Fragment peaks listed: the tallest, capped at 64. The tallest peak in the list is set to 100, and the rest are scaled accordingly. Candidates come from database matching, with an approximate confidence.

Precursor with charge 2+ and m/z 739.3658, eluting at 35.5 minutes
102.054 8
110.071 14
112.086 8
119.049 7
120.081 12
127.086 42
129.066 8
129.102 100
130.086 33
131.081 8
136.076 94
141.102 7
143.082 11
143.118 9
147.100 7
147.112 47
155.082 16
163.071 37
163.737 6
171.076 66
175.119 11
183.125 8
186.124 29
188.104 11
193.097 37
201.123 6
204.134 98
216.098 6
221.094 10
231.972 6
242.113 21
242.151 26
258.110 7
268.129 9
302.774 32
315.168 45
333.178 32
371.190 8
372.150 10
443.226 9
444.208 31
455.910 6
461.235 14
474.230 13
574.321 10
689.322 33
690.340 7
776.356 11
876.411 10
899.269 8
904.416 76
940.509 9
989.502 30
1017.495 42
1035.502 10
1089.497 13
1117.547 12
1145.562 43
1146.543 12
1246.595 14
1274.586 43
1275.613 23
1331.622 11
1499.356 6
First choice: (+26)-REFTESQLQEGK (confidence 0.70) or anything else (confidence 0.30)
Neutral mass: 1476.717 Da
Assigned peaks:
102.054 8 imm. E
110.071 14 n/a
112.086 8 imm. R-NH3
119.049 7 n/a
120.081 12 imm. F
127.086 42 n/a
129.066 8 n/a
129.102 100 y1-H2O
130.086 33 y1-NH3
131.081 8 n/a
136.076 94 n/a
141.102 7 n/a
143.082 11 n/a
143.118 9 n/a
147.100 7 n/a
147.112 47 y1
155.082 16 n/a
163.071 37 n/a
163.737 6 n/a
171.076 66 n/a
175.119 11 n/a
183.125 8 b1
186.124 29 y2-H2O
188.104 11 int(SQ-CO)
193.097 37 n/a
201.123 6 n/a
204.134 98 y2
216.098 6 int(SQ)
221.094 10 n/a
231.972 6 n/a
242.113 21 n/a
242.151 26 int(QL)
258.110 7 int(QE)
268.129 9 n/a
302.774 32 n/a
315.168 45 y3-H2O
333.178 32 y3
371.190 8 int(LQE)
372.150 10 n/a
443.226 9 y4-H2O
444.208 31 y4-NH3
455.910 6 n/a
461.235 14 y4
474.230 13 n/a
574.321 10 y5
689.322 33 b5
690.340 7 n/a
776.356 11 b6
876.411 10 n/a
899.269 8 n/a
904.416 76 b7
940.509 9 n/a
989.502 30 a8
1017.495 42 b8
1035.502 10 n/a
1089.497 13 n/a
1117.547 12 n/a
1145.562 43 b9
1146.543 12 n/a
1246.595 14 n/a
1274.586 43 b10
1275.613 23 n/a
1331.622 11 b11
1499.356 6 n/a

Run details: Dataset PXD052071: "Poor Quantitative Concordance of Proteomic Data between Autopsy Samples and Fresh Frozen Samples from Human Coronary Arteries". Species sampled: Homo sapiens. Peptides were generated by digestion with trypsin. The measurements used Q Exactive HF as the mass spectrometer and HCD for fragmentation.